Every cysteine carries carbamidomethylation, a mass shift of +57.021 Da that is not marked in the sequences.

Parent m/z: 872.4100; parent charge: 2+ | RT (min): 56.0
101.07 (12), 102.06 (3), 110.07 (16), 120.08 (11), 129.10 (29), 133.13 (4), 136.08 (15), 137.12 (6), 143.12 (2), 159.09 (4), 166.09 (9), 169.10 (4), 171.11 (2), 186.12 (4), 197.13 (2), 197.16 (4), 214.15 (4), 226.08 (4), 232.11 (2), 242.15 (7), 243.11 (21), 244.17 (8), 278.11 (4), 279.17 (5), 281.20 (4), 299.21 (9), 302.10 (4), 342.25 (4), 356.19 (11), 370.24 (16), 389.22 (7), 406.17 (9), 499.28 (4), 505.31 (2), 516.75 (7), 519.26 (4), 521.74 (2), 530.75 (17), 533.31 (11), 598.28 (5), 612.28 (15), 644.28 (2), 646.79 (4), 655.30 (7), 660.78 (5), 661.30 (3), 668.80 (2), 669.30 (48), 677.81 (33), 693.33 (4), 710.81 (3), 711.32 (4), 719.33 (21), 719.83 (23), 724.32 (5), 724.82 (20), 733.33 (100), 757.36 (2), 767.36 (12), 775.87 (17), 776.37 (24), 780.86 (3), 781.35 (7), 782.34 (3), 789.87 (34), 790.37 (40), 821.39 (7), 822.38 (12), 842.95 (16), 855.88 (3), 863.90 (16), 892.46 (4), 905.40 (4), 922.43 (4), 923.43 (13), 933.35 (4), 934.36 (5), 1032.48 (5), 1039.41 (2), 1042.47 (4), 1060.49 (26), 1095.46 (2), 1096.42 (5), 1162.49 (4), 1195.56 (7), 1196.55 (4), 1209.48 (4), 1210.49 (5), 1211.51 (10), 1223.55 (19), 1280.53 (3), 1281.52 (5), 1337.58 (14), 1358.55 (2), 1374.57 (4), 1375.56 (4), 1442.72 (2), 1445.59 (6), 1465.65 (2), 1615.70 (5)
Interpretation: KGLAYCETHYNQLF (99%)
Modified residues: only the fixed ones; Calculated monoisotopic mass: 1742.8086 Da; Mass error: -1.8 ppm; Backbone bonds with an ion: 13 of 13; Residues whose order the peaks leave open: none
Fragment matches: 101.07 -> immonium Q | 102.06 -> immonium E | 110.07 -> immonium H | 120.08 -> immonium F | 136.08 -> immonium Y | 143.12 -> int GL-CO | 166.09 -> y_1 | 169.10 -> b_2-NH3 | 171.11 -> int GL | 186.12 -> b_2 | 214.15 -> int QL-CO | 242.15 -> int QL | 243.11 -> int NQ | 278.11 -> int YN | 279.17 -> y_2 | 281.20 -> b_3-H2O | 299.21 -> b_3 | 342.25 -> a_4 | 356.19 -> int NQL | 370.24 -> b_4 | 389.22 -> y_3-H2O | 406.17 -> int YNQ | 505.31 -> a_5 | 519.26 -> int YNQL | 521.74 -> b_9-H2O++ | 530.75 -> b_9++ | 533.31 -> b_5 | 612.28 -> b_10++ | 660.78 -> b_11-NH3++ | 669.30 -> b_11++ | 693.33 -> b_6 | 724.32 -> b_12-H2O++ | 724.82 -> b_12-NH3++ | 733.33 -> b_12++ | 780.86 -> b_13-H2O++ | 781.35 -> b_13-NH3++ | 789.87 -> b_13++ | 790.37 -> b_13++ M+1 | 821.39 -> y_6 | 822.38 -> b_7 | 863.90 -> precursor-NH3++ | 905.40 -> b_8-H2O | 922.43 -> y_7 | 923.43 -> b_8 | 1032.48 -> a_9 | 1042.47 -> b_9-H2O | 1060.49 -> b_9 | 1195.56 -> a_10 | 1211.51 -> y_9 | 1223.55 -> b_10 | 1337.58 -> b_11 | 1374.57 -> y_10 | 1375.56 -> y_10 M+1 | 1445.59 -> y_11 | 1465.65 -> b_12 | 1615.70 -> y_13

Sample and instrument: The biological source of the sample is Homo sapiens. Recorded for this sample: extract: whole proteome; method: triplex SILAC (light/medium/heavy), basic reversed-phase fractionation, Q Exactive; silac mix: light lenalidomide 1 uM, medium lenalidomide 10 uM, heavy DMSO; fraction: 07. Peptide fragmentation: HCD.